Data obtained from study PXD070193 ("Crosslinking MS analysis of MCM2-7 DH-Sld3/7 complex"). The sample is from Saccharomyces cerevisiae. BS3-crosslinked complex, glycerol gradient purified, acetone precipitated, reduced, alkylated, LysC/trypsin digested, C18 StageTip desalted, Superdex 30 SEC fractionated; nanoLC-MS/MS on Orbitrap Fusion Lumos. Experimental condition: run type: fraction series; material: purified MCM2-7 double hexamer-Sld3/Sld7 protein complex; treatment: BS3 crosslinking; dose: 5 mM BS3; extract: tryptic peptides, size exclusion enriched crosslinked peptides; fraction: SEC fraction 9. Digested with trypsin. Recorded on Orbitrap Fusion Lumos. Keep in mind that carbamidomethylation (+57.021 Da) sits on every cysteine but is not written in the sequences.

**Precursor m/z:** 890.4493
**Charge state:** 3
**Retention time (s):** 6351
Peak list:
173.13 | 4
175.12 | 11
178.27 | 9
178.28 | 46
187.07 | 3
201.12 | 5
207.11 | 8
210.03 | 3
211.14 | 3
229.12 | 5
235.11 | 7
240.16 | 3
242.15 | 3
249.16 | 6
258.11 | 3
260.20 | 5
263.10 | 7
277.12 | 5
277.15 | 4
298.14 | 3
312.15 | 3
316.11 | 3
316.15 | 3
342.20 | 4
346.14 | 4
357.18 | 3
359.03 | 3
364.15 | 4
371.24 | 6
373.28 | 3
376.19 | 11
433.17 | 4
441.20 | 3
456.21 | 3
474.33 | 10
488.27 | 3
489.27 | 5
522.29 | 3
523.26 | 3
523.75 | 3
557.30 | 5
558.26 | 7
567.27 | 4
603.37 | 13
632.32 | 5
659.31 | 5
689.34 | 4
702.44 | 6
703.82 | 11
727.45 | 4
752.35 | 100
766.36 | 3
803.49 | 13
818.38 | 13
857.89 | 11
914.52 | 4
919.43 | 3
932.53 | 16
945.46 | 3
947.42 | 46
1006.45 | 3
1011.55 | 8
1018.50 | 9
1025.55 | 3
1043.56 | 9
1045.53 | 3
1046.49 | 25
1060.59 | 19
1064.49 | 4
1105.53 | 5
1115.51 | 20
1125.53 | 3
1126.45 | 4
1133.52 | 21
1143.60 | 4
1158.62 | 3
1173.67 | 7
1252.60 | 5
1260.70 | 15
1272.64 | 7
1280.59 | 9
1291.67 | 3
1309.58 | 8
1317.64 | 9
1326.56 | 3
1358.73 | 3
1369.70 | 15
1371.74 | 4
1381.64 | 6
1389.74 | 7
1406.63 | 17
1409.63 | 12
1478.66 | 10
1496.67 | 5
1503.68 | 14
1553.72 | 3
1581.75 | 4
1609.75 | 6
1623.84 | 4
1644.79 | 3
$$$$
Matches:
1. RISMGSGEEVSFESLQETVETLLK (confidence 99%)
Formula: C114H189N29O42S; Intensity explained: 51%; Backbone bonds with an ion: 18 of 23; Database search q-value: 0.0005; Organism: Saccharomyces cerevisiae; Order not fixed by the main ion series: R1-M4, G5-S6, L23-K24
Ion assignments: internal IS-28 = 173.13; internal GE = 187.07; internal IS = 201.12; internal SF-28 = 207.11; internal EV = 229.12; internal SF = 235.11; internal LQ = 242.15; internal QE = 258.11; y_2 = 260.20; internal FE = 277.12; internal EVS-18 = 298.14; internal GEE = 316.11; internal EVS = 316.15; internal SFE-18 = 346.14; internal SFE = 364.15; y_3 = 373.28; y_4 = 474.33; b_4 = 488.27; b_10^2 = 523.75; b_11-18^2 = 558.26; b_11^2 = 567.27; y_5 = 603.37; b_6 = 632.32; b_7 = 689.34; y_6 = 702.44; y_7 = 803.49; b_8 = 818.38; y_8-18 = 914.52; a_9 = 919.43; y_8 = 932.53; b_9 = 947.42; a_10 = 1018.50; y_9-17 = 1043.56; b_10 = 1046.49; y_9 = 1060.59; a_11 = 1105.53; b_11-18 = 1115.51; b_11 = 1133.52; y_10 = 1173.67; a_12 = 1252.60; y_11 = 1260.70; b_12 = 1280.59; y_12-18 = 1371.74; a_13 = 1381.64; y_12 = 1389.74; b_13 = 1409.63; b_14-18 = 1478.66; b_14 = 1496.67; a_15 = 1581.75; b_15 = 1609.75; y_14 = 1623.84